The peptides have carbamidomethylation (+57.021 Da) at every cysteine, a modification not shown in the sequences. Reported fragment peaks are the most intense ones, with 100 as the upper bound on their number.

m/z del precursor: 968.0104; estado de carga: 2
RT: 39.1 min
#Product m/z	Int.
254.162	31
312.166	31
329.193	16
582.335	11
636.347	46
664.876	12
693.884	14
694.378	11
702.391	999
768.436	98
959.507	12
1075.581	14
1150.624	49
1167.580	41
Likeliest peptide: YVGPDPRPLGDVSPGVPRG
P(correct): 0.90
Also possible: none found
Modifications: none
Formula: C86H135N25O26
Theoretical neutral mass: 1934.0010 Da
Intensity explained: 97%
Bond coverage: 5 of 18
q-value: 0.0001
Species: Frankia alni
Residues whose order the peaks leave open: Y1-D5, P6-R7, P8-D11, V12-S13, P14-V16, P17-G19
Marked peaks:
- int PR, 254.162
- y3-NH3, 312.166
- y3, 329.193
- y6, 582.335
- int PRPLGD, 636.347
- y14-NH3²⁺, 693.884
- y14²⁺, 702.391
- y8, 768.436
- y12, 1150.624
- b11, 1167.580

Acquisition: Organism: Frankia alni ACN14a. Sample details: strain: ACN14a. Protein cleavage by trypsin. The mass spectrometer used for acquisition was Q Exactive.